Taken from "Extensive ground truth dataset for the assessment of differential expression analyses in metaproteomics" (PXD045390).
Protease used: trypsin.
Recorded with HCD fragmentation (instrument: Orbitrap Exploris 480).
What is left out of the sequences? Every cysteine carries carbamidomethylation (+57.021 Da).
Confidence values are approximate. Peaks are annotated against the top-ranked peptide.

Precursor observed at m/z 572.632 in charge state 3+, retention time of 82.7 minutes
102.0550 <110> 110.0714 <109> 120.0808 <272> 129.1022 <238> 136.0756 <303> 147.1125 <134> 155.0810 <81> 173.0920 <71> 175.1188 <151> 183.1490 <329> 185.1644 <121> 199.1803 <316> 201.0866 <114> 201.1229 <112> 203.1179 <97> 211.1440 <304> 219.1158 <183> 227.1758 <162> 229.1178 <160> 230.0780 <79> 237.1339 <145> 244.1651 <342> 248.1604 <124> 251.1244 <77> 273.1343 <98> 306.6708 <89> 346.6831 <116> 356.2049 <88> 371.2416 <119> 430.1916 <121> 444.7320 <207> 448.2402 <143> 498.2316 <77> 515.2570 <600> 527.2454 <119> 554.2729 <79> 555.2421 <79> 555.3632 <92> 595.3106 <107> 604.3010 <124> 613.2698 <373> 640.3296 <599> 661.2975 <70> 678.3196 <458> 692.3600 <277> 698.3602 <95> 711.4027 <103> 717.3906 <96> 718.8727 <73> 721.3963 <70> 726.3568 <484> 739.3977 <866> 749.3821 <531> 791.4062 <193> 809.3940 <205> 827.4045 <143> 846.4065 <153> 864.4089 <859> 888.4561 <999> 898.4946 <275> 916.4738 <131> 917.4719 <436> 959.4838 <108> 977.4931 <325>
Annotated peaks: 102.0550 imm. E | 120.0808 imm. F | 129.1022 y1-H2O | 147.1125 y1 | 248.1604 y2 | 346.6831 y6++ | 430.1916 b4 | 448.2402 y4 | 527.2454 b5 | 595.3106 y5 | 640.3296 b6 | 692.3600 y6 | 711.4027 a7 | 726.3568 b14-NH3++ | 739.3977 b7 | 749.3821 y7 | 846.4065 y8-H2O | 864.4089 y8 | 959.4838 y9-H2O | 977.4931 y9
Likeliest peptide: GKDEPLVIDGPFAETK
How sure: 0.99
Mods: none; Elemental formula: C77H122N18O26; Backbone bonds with an ion: 11 of 15
Probable co-eluting peptide: VHFDNLTPLYPNER [z=3] - 175.1188 y1 | 237.1339 b2 | 515.2570 y4 | 613.2698 b5 | 678.3196 y5 | 791.4062 y6 | 827.4045 b7 | 888.4561 y7